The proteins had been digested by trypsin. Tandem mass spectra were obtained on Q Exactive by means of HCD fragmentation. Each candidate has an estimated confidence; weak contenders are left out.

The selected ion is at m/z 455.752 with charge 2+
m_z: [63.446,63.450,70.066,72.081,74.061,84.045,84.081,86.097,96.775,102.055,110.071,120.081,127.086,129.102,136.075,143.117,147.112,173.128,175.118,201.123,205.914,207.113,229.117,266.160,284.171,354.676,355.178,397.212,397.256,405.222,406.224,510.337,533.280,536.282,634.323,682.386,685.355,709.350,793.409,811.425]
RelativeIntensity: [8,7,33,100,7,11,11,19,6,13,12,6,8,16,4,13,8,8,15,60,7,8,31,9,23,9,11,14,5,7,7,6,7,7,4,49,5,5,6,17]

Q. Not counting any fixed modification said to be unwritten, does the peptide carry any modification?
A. None.

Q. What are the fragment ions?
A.
147.11,y1
284.17,y2
397.26,y3
510.34,y4
682.39,y6
811.43,y7
229.12,b2
129.10,y1-H2O
266.16,y2-H2O
793.41,y7-H2O
397.21,y7-H2O++
201.12,a2
72.08,imm(V)
84.05,imm(E-H2O)
84.08,imm(K-NH3)
86.10,imm(L/I)
102.06,imm(E)
110.07,imm(H)

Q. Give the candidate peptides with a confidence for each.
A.
1. VEGDIIHK (99%)

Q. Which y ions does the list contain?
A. y1, y2, y3, y4, y6 and y7.

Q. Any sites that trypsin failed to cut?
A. It has none.